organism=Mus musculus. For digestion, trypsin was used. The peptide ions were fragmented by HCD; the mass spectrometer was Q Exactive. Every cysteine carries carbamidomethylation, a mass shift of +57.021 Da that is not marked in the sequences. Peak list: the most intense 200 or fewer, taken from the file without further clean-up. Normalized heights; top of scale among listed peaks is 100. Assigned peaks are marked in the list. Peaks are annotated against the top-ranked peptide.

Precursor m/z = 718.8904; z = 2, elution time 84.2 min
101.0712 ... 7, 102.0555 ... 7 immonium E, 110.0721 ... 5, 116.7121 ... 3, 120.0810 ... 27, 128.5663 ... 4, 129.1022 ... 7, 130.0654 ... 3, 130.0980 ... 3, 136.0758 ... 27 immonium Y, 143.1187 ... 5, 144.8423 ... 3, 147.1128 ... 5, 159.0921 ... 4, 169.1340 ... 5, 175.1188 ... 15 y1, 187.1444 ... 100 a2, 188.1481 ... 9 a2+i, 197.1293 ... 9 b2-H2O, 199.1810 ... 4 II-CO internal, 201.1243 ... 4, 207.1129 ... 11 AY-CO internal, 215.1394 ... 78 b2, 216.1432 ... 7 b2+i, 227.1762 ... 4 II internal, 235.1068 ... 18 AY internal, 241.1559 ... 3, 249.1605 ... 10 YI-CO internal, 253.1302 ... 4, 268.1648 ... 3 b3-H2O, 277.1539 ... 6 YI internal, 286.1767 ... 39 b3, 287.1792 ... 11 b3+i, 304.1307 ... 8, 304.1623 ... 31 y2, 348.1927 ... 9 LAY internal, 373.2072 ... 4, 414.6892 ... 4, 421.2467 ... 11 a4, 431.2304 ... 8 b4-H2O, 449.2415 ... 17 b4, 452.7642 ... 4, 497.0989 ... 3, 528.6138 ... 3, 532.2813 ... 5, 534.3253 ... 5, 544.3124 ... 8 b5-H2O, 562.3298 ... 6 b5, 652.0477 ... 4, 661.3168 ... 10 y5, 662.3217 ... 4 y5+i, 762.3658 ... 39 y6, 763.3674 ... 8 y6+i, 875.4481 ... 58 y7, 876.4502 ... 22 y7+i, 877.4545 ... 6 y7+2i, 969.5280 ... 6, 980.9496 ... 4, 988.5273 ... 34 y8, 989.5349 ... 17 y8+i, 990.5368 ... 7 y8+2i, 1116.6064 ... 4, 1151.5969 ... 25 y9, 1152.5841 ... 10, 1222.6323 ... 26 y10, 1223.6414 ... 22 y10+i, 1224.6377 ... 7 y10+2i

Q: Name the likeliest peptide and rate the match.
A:
1. TLAYIITELDER [almost certain, 99%]

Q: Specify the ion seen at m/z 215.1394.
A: At m/z 215.1394: b2, corresponding to the first 2 residues (TL), charge 1+.

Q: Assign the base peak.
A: The peak at m/z 187.1444 comes from a2, that is, the first 2 residues (TL), charge 1+, minus CO.